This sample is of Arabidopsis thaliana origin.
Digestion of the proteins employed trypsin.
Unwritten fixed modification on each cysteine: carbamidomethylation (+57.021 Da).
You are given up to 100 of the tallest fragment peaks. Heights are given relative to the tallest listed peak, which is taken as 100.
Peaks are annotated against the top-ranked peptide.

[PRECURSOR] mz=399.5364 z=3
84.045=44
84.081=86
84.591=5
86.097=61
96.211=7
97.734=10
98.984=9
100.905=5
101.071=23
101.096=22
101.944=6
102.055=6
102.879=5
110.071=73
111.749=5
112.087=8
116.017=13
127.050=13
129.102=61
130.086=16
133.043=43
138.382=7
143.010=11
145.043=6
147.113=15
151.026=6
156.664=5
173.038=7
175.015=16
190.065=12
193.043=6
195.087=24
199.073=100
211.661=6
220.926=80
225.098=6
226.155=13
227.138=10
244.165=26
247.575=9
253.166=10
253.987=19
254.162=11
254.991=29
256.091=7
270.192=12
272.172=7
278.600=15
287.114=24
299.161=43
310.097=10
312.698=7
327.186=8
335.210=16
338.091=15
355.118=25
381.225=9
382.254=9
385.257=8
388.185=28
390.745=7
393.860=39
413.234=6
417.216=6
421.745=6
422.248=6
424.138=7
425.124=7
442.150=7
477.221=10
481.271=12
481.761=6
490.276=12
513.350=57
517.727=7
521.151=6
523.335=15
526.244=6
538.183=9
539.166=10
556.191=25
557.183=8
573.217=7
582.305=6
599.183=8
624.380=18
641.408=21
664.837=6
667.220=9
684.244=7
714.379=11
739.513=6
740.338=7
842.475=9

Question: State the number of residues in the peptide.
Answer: It has 10 residues.

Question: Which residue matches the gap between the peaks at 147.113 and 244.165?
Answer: The gap amounts to 97.052; the matching residue is proline (P) at residue mass 97.053.

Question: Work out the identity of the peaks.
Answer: K-NH3 immonium 84.081, H immonium 110.071, y1-H2O 129.102, L/I immonium 86.097, y4 513.350, Q-NH3 immonium 84.045, a1 133.043, precursor-NH3³⁺ 393.860, y2 244.165, b3 355.118, b5 556.191, Q immonium 101.071, y5 641.408, y5-NH3 624.380, y1-NH3 130.086, y1 147.113, b5²⁺ 278.600, y2-H2O 226.155, y8²⁺ 490.276, a2 190.065, y8-H2O²⁺ 481.271, b5-NH3 539.166, y2-NH3 227.138, b8²⁺ 477.221, b5-H2O 538.183, b6-NH3 667.220, y3-H2O 382.254, y7 842.475, y8³⁺ 327.186, R-NH3 immonium 112.087, b4 442.150, b6 684.244, b4-H2O 424.138, y5-NH3²⁺ 312.698, y7²⁺ isotope 422.248, y7-NH3²⁺ 413.234, y8-NH3²⁺ 481.761, y7²⁺ 421.745

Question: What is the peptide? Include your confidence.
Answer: CGHSNQLRPK (prob. 99%)